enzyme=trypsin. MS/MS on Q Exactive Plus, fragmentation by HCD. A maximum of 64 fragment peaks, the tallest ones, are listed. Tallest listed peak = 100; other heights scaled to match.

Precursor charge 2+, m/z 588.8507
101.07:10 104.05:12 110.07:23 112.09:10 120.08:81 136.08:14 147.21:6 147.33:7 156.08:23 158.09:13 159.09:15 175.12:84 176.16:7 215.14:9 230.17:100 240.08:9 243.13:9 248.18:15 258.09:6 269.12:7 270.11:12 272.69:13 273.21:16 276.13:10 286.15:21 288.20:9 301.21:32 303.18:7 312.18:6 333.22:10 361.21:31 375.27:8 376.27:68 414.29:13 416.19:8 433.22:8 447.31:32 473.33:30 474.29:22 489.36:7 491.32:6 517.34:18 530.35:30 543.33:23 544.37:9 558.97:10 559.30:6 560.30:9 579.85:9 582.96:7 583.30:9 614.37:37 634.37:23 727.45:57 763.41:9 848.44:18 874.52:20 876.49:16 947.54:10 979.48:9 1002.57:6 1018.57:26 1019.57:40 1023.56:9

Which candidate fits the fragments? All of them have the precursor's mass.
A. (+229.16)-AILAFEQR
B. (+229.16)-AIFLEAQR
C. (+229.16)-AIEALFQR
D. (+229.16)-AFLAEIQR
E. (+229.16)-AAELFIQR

C fits best. Series b and y, matched ions: 8 for A, 8 for B, 12 for C, 6 for D and 7 for E.

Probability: 0.99
Fragment matches: 230.17 intact tag, 175.12 y1, 120.08 immonium F, 727.45 b5, 614.37 b4, 301.21 b1, 543.33 b3, 634.37 y5, 286.15 y2-NH3, 874.52 b6, 876.49 y7, 273.21 a1, 414.29 b2, 158.09 y1-NH3, 112.09 immonium R-NH3, 101.07 immonium Q, 763.41 y6, 579.85 precursor-H2O++, 433.22 y3-NH3, 303.18 y2, 1002.57 b7